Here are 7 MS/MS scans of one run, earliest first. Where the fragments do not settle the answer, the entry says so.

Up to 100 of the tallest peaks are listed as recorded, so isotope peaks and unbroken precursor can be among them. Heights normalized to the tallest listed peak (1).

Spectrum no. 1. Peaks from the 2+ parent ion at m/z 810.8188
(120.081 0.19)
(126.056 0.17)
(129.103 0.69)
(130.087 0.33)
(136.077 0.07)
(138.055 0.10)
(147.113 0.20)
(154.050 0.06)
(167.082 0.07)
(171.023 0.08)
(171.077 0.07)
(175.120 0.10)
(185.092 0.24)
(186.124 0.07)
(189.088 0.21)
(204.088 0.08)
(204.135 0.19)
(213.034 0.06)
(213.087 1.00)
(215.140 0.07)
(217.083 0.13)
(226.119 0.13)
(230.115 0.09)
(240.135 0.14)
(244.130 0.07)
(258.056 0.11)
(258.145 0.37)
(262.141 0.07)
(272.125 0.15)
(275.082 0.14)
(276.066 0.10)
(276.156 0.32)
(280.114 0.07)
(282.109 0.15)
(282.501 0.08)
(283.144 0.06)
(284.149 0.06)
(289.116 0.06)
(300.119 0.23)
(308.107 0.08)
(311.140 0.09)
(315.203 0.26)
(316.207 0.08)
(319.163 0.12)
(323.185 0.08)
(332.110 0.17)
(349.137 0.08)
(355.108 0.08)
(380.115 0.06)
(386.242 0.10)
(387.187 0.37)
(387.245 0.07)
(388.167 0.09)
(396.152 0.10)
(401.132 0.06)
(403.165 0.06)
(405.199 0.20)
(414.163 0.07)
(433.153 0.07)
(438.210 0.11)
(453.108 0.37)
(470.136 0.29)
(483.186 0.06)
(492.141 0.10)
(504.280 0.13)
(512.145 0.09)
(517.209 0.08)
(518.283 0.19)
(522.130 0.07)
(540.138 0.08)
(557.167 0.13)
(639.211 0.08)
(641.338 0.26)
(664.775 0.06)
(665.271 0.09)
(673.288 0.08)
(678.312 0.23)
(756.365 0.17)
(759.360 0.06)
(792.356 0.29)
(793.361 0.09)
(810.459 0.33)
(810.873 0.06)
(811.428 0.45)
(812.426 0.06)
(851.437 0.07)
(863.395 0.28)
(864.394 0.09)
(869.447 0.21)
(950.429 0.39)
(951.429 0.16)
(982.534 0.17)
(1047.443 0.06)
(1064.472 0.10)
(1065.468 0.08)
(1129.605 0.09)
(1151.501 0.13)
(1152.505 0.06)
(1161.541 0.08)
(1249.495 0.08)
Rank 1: no peptide assigned

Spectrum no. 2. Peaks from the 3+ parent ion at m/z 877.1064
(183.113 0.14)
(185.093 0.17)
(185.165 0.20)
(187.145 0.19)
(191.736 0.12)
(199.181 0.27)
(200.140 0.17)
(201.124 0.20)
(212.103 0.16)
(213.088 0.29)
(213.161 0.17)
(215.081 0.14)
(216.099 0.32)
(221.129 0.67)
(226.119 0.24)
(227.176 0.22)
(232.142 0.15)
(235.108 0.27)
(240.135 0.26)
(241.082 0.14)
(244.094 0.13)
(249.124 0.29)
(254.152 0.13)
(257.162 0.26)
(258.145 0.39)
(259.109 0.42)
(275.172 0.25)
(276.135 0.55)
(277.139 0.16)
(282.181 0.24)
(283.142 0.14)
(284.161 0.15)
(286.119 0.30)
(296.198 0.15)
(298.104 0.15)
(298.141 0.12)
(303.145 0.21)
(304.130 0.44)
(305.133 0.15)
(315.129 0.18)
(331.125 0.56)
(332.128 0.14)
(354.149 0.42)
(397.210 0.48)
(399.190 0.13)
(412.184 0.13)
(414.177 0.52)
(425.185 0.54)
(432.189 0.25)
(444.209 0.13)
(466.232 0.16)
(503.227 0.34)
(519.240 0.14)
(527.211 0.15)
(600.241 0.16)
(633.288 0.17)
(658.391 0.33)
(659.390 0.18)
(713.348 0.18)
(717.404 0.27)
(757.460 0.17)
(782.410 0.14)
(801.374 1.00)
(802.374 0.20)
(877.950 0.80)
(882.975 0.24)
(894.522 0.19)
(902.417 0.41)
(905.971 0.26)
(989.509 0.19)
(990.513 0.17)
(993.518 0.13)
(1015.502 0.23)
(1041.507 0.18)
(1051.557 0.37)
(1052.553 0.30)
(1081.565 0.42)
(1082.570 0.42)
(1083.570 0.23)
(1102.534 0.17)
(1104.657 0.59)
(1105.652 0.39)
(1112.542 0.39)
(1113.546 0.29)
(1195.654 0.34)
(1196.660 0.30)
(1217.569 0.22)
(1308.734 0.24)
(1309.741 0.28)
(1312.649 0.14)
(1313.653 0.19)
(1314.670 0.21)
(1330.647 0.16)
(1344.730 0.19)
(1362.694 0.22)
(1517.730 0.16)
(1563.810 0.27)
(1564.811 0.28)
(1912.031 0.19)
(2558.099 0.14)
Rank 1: (+27.99)-QFQADFTSLSDQEPLHVAQALQK, 40%; alternatively another sequence or form, 60%
Peak identities: y2-18 (257.162) | y2-17 (258.145) | y2 (275.172) | a2 (276.135) | a2 13C (277.139) | b2-18 (286.119) | b2 (304.130) | b2 13C (305.133) | internal-QAD (315.129) | internal-SDQ (331.125) | internal-SDQ 13C (332.128) | b3-18 (414.177) | b3 (432.189) | internal-LSDQ (444.209) | b4 (503.227) | b5-18 (600.241) | y6 (658.391) | y6 13C (659.390) | y7 (757.460) | y14^2 (782.410) | y8 (894.522) | y10 (1104.657) | y10 13C (1105.652) | y12-17 (1344.730) | y14 (1563.810) | y14 13C (1564.811)

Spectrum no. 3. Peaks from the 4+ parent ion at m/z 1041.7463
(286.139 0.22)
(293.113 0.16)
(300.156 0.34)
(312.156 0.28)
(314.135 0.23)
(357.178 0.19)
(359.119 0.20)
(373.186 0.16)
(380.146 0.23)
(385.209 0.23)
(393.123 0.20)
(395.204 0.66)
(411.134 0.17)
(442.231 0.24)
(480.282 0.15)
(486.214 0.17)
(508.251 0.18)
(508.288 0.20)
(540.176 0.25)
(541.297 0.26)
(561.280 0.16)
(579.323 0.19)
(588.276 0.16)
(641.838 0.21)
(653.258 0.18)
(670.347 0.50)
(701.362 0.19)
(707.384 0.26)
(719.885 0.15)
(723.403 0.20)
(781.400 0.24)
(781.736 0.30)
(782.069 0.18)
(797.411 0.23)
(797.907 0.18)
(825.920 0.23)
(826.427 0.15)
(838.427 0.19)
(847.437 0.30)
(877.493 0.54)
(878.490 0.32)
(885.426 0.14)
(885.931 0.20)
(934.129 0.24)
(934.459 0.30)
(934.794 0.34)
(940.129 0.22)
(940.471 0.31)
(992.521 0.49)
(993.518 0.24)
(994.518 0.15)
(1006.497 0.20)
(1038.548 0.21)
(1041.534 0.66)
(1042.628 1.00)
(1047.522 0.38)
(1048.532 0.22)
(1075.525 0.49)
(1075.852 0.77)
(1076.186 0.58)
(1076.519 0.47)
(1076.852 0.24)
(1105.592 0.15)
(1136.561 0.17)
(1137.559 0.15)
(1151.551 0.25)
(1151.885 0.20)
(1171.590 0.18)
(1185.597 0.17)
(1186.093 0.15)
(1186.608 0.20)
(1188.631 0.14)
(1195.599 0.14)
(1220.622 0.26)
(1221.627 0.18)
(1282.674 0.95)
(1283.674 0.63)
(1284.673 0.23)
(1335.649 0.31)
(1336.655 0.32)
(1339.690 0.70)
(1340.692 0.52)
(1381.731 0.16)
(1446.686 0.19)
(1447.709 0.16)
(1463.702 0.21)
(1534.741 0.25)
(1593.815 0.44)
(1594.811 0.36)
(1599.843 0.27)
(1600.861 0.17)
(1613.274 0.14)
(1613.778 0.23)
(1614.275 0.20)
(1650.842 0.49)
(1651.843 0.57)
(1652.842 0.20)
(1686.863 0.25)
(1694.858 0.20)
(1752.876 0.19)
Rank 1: VEAVDADC(+57.02)SPQFSQIC(+57.02)SYE(+57.02)IITPDVPFTVDKDGYIK, 15%; alternatively VEAVDADC(+57.02)SPQFSQIC(+57.02)SYEIITPD(+57.02)VPFTVDKDGYIK, 10%; alternatively another sequence or form, 75%
Same sequence; the site is what is uncertain.
Peak identities (top candidate): b3 (300.156) | y4 (480.282) | y11^2 (641.838) | y6 (723.403) | y14^2 (797.411) | y14^2 13C (797.907) | y7 (838.427) | y9 (1038.548) | y11 (1282.674) | y11 13C (1283.674) | y11 13C2 (1284.673) | y12 (1381.731) | y14 (1593.815) | y14 13C (1594.811) | y15 (1694.858)

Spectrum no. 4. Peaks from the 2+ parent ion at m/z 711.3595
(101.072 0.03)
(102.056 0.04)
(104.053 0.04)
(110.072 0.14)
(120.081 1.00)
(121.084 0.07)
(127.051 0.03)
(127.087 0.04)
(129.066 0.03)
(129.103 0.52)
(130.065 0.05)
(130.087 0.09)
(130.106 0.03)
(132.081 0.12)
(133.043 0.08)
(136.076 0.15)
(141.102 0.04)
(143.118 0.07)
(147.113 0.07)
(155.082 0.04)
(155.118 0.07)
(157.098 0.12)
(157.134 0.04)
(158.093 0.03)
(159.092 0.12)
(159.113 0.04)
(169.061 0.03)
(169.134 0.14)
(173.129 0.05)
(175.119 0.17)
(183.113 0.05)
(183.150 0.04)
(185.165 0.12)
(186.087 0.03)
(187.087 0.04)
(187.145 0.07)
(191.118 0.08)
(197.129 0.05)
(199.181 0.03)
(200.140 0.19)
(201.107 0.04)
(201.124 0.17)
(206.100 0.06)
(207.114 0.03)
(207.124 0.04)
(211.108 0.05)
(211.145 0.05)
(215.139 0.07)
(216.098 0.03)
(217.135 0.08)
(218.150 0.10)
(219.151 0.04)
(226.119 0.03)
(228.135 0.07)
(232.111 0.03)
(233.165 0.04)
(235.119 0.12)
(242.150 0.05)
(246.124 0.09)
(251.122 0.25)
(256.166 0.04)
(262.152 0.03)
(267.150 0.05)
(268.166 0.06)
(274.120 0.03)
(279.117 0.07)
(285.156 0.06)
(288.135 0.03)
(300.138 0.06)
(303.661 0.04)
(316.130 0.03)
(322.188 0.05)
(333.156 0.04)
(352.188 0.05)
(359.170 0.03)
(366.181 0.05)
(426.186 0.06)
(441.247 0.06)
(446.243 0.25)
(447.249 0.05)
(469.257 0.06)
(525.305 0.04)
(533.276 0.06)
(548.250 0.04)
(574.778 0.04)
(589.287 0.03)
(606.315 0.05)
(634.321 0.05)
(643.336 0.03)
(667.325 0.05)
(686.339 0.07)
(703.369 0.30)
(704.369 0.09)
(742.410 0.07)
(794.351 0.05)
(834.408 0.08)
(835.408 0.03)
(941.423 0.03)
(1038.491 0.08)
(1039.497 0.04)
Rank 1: (+43.01)-LVQGFMPHFFR, 90%
Modified residues: carbamylation on the N-terminus | Chemical formula: C68H96N18O14S | Precursor mass error: -2.1 ppm | Bonds covered: 10 of 10 | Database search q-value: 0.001 | Order not fixed by the main ion series: none
Peak identities: Q immonium (101.072) | M immonium (104.053) | H immonium (110.072) | F immonium (120.081) | F immonium 13C (121.084) | a1 (129.103) | a1 13C (130.106) | b1 (157.098) | y1-17 (158.093) | y1 (175.119) | b2 (256.166) | internal-VQG (285.156) | y2 (322.188) | internal-QGF (333.156) | y5^2 (352.188) | b4 (441.247) | y3 (469.257) | y4-17 (589.287) | y4 (606.315) | y5-17 (686.339) | y5 (703.369) | y5 13C (704.369) | y6 (834.408) | y6 13C (835.408) | y8 (1038.491) | y8 13C (1039.497)

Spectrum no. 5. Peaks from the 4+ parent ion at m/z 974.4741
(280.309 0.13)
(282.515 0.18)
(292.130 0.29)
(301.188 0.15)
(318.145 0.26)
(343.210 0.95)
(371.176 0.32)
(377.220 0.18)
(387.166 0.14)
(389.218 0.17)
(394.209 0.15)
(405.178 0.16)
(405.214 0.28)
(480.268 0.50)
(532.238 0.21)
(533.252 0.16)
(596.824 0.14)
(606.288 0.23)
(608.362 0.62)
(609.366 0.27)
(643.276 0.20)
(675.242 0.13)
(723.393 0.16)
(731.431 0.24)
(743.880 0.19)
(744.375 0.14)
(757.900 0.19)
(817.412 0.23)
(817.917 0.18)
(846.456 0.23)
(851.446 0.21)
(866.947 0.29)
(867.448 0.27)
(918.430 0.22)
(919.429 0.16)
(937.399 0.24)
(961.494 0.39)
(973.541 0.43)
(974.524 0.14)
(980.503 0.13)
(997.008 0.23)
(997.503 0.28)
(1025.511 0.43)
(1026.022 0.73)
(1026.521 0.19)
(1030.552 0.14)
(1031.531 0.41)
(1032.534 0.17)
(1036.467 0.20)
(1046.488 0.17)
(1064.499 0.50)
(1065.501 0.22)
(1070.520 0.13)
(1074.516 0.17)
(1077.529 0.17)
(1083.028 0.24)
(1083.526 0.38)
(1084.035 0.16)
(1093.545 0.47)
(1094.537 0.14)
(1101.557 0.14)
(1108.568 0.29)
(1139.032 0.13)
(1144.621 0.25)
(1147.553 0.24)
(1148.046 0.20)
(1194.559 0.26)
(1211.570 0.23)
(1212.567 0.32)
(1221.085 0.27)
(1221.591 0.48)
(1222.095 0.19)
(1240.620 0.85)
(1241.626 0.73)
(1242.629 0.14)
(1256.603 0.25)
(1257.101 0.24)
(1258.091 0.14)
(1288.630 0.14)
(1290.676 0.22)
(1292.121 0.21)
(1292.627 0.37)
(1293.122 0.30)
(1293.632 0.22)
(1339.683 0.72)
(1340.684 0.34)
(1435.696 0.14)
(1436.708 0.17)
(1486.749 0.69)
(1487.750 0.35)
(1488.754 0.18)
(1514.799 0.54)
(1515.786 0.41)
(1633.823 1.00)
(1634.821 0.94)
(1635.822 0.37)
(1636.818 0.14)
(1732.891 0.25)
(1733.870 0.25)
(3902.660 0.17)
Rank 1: AGYLSTNTQQFVAAFEDGPYVFFVFNQQDKHPAR picked at isotope +2, 99%
Modified residues: none | Chemical formula: C180H254N46O52 | Bonds covered: 22 of 33 | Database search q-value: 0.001 | Order not fixed by the main ion series: A1-Y3, S5-Q10, P19-Y20, N26-Q27, P32-R34
Peak identities: b3 (292.130) | internal-GPY (318.145) | y3 (343.210) | a4 (377.220) | internal-FVAA (389.218) | internal-VFF (394.209) | b4 (405.214) | y4 (480.268) | y5 (608.362) | y5 13C (609.366) | y6 (723.393) | y12^2 (743.880) | y12^2 13C (744.375) | y13^2 (817.412) | y13^2 13C (817.917) | y7 (851.446) | y14^2 (866.947) | y14^2 13C (867.448) | b9-18 (918.430) | b9-18 13C (919.429) | y8-18 (961.494) | y16^2 (997.008) | y16^2 13C (997.503) | y17^2 (1025.511) | y17^2 13C (1026.022) | y17^2 13C2 (1026.521) | b10-18 (1046.488) | b10 (1064.499) | b10 13C (1065.501) | y18-17^2 (1074.516) | y18^2 (1083.028) | y18^2 13C (1083.526) | y18^2 13C2 (1084.035) | y9 (1093.545) | y19-17^2 (1139.032) | y19^2 (1147.553) | y19^2 13C (1148.046) | b11 (1211.570) | y20-17^2 (1212.567) | y20^2 (1221.085) | y20^2 13C (1221.591) | y20^2 13C2 (1222.095) | y10 (1240.620) | y10 13C (1241.626) | y10 13C2 (1242.629) | y21^2 (1256.603) | y21^2 13C (1257.101) | y22^2 (1292.121) | b12-18 (1292.627) | b12-18 13C (1293.632) | y11 (1339.683) | y11 13C (1340.684) | b14-17 (1435.696) | b14-17 13C (1436.708) | y12 (1486.749) | y12 13C (1487.750) | y12 13C2 (1488.754) | y13 (1633.823) | y13 13C (1634.821) | y13 13C2 (1635.822) | y13 13C3 (1636.818) | y14 (1732.891)

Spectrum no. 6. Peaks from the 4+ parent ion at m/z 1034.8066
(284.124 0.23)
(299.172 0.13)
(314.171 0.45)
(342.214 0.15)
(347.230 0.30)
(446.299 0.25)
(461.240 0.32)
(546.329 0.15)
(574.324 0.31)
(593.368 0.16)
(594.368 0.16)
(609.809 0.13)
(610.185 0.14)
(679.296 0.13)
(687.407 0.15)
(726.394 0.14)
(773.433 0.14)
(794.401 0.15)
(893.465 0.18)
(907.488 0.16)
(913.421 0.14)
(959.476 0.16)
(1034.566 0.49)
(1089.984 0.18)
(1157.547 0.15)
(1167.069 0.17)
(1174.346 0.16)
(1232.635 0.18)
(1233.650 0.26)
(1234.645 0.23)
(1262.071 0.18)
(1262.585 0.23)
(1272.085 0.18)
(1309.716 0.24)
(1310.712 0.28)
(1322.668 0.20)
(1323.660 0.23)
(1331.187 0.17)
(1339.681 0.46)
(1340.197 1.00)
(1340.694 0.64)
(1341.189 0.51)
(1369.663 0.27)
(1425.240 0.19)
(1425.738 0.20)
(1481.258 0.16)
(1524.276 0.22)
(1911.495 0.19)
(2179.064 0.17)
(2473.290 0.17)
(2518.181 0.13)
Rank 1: LFLEALVDSVAQGIPFQQHQFDKNVFQLEQAFVLSK picked at isotope +2, 50%; alternatively LFLEALVDSVAQGIPFQQHQFDKN(+0.98)VFQLEQAFVLSK picked at isotope +1, 5%; alternatively another sequence or form, 45%
The 1 Da shift has two readings: isotope or deamidation.
Peak identities (top candidate): internal-VAQ (299.172) | internal-LEA (314.171) | internal-KNV (342.214) | y3 (347.230) | y4 (446.299) | internal-FLEA (461.240) | a5 (546.329) | b5 (574.324) | y5 (593.368) | y5 13C (594.368) | b6 (687.407) | y22^3 (893.465) | y11 (1309.716) | y11 13C (1310.712) | y22-17^2 (1331.187) | y22^2 (1339.681) | y26^2 (1524.276)

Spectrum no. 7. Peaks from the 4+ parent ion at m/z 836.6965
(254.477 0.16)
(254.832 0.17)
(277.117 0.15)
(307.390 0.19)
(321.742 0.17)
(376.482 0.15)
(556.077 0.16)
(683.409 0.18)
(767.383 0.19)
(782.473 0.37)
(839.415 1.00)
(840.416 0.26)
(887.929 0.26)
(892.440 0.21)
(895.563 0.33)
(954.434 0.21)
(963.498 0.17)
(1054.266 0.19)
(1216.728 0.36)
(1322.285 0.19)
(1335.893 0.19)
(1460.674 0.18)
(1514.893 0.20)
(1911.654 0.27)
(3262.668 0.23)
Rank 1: (+57.02)-AVKDLVVLLFETALLSSGFSLEDPQTHSNR, 20%; alternatively AVK(+57.02)DLVVLLFETALLSSGFSLEDPQTHSNR, 10%; alternatively AVKD(+57.02)LVVLLFETALLSSGFSLEDPQTHSNR, 5%; alternatively another sequence or form, 65%
Same sequence; the site is what is uncertain.
Peak identities (top candidate): b6 (683.409) | b7 (782.473) | y7 (839.415) | y7 13C (840.416) | y16^2 (887.929) | b8 (895.563) | y8 (954.434)

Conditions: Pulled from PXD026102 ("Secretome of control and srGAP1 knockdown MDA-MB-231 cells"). Derived from Homo sapiens. Conditioned medium collected after 48 h, concentrated and buffer-exchanged, then TCA/acetone precipitated, reduced, alkylated and trypsin digested, with C18 desalting; nanoLC C18 120-min gradient, Q Exactive HF, data-dependent top-20 HCD. Sample conditions: strain: MDA-MB-231; material: conditioned medium (secretome); health: breast cancer; time: 48 h conditioning. Protein cleavage by trypsin. The experiment used Q Exactive HF as its mass spectrometer.